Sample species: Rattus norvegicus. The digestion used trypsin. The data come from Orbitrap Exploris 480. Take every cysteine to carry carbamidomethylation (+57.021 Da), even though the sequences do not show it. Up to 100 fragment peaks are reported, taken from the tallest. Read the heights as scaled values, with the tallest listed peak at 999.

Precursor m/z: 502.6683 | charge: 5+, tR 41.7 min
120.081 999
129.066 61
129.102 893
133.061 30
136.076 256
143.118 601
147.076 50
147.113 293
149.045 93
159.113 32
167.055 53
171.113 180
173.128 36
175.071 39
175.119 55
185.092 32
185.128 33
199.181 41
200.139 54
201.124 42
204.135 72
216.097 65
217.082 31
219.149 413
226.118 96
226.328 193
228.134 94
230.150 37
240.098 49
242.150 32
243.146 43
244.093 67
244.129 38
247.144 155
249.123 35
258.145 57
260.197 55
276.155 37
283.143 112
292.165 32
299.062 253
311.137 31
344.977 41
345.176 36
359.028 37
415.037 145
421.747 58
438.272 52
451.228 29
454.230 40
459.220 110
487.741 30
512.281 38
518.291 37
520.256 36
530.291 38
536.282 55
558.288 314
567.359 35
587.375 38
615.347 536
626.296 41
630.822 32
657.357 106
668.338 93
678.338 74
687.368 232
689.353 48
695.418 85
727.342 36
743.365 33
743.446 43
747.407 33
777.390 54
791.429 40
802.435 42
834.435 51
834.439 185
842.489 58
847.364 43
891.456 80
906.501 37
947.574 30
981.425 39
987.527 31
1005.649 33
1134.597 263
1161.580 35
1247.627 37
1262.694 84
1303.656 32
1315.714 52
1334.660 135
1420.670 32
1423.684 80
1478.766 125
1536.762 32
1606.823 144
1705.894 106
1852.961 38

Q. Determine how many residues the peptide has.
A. The peptide is 22 residues long.

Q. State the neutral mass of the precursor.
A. By the relation M = (m/z − 1.00728) × 5, M is 2508.305 Da.

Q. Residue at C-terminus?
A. Lysine, symbol K.

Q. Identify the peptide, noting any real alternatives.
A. NKESVVFVQTDKPMYKPGQSVK (0.99)

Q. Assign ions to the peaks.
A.
m/z 120.081: immonium F
m/z 129.102: y1-H2O
m/z 136.076: immonium Y
m/z 147.113: y1
m/z 226.118: b2-NH3
m/z 243.146: b2
m/z 345.176: KES internal
m/z 459.220: b4
m/z 518.291: y5
m/z 520.256: KPMY internal
m/z 530.291: a5
m/z 536.282: y14 3+
m/z 558.288: b5
m/z 615.347: y6
m/z 657.357: b6
m/z 743.446: y7
m/z 906.501: y8
m/z 1134.597: y10
m/z 1247.627: b11
m/z 1262.694: y11
m/z 1478.766: y13
m/z 1606.823: y14
m/z 1705.894: y15
m/z 1852.961: y16

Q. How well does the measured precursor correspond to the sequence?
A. Error in ppm: +0.2 (calculated m/z 502.6682).

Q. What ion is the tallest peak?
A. You are looking at immonium F at m/z 120.081, which corresponds to the immonium ion of phenylalanine.